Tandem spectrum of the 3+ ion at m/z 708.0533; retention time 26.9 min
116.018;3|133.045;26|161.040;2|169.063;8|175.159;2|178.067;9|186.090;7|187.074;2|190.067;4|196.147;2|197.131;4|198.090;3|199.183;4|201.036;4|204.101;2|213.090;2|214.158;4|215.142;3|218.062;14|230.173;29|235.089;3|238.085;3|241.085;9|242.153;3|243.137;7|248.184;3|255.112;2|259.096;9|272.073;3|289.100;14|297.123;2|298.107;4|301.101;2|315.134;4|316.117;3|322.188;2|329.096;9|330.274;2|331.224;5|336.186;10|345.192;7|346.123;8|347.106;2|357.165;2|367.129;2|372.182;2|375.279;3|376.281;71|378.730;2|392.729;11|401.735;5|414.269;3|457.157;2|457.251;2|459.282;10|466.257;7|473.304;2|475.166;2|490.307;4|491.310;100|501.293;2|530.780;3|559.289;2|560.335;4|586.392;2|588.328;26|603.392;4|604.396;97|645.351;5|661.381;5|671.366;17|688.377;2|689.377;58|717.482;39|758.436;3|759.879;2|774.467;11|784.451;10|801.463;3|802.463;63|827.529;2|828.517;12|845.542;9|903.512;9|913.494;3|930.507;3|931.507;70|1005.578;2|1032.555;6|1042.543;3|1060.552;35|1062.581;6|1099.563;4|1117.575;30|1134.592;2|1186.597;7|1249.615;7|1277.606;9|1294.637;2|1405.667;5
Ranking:
  [TMT6plex]-TQETLEEGC[Carbamidomethyl]QLIDK[TMT6plex] (99%)
Monoisotopic mass: 2121.1029 Da; Precursor error: +16.5 ppm; Share of listed intensity explained: 84%; Cleavages seen: 13 of 13; Protein match: Succinate dehydrogenase [ubiquinone] flavoprotein subunit 1, mitochondrial (SDH1-1, O82663); Position in protein: 518-531; Taxon: Arabidopsis thaliana; Measured neutral mass: 2121.138 Da; Order taken from the database: none
Assigned peaks: 491.310 is y2, 604.396 is y3, 376.281 is y1, 931.507 is b6, 802.463 is b5, 689.377 is b4, 717.482 is y4, 1060.552 is b7, 1117.575 is b8, 230.173 is intact tag, 133.045 is immonium C(cam), 588.328 is b3, 671.366 is b4-H2O, 289.100 is int. C[Carbamidomethyl]Q, 218.062 is int. GC[Carbamidomethyl], 828.517 is y5-NH3, 774.467 is a5, 459.282 is b2, 784.451 is b5-H2O, 259.096 is int. EE, 903.512 is a6, 1277.606 is b9, 845.542 is y5, 241.085 is int. EE-H2O, 329.096 is int. EGC[Carbamidomethyl]-H2O, 346.123 is int. GC[Carbamidomethyl]Q, 169.063 is int. EG-H2O, 243.137 is int. LE, 1249.615 is a9, 1032.555 is a7, 661.381 is a4, 1405.667 is b10, 331.224 is b1, 560.335 is a3, 214.158 is int. QL-CO, 1099.563 is b8-H2O, 298.107 is int. EEG-H2O, 197.131 is int. TL-H2O, 190.067 is int. GC[Carbamidomethyl]-CO, 316.117 is int. EEG, 242.153 is int. QL, 414.269 is y5-H2O++, 913.494 is b6-H2O, 1042.543 is b7-H2O, 215.142 is int. TL, 347.106 is int. EGC[Carbamidomethyl], 1005.578 is y6, 187.074 is int. EG, 473.304 is y2-H2O, 475.166 is int. EGC[Carbamidomethyl]Q, 586.392 is y3-H2O, 827.529 is y5-H2O, 372.182 is int. LEE

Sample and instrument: The sample was prepared from Arabidopsis thaliana. Experimental condition: material: whole seedlings. The enzyme used for digestion was trypsin. Note that the data were acquired on Q Exactive with HCD fragmentation.